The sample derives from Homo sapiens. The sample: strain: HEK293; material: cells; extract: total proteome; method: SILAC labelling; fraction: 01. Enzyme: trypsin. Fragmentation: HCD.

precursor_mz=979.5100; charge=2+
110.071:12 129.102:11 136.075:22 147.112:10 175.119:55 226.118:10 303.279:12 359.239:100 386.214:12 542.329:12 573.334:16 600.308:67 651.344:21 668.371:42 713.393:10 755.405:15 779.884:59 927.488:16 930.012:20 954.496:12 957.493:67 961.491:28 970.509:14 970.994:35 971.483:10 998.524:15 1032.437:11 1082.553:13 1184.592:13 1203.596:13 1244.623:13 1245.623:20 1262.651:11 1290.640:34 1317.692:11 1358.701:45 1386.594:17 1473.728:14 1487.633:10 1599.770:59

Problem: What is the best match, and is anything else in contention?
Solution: TQRVDLYQQASPPDALR
Conf.: 99%

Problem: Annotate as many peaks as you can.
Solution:
136.075 imm. Y
175.119 y1
359.239 y3
386.214 b3
600.308 b5
651.344 y6-NH3
668.371 y6
713.393 b6
755.405 y7
954.496 y9
970.994 parent-NH3^2
1082.553 y10
1245.623 y11
1262.651 a11
1290.640 b11
1358.701 y12
1473.728 y13
1599.770 b14

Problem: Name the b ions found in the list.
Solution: b3, b5, b6, b11 and b14.

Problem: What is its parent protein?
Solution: Protein PRRC2A (PRRC2A, P48634), residues 2103 to 2119.

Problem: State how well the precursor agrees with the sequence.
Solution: Theory gives m/z 979.5081; the error is then +1.9 ppm.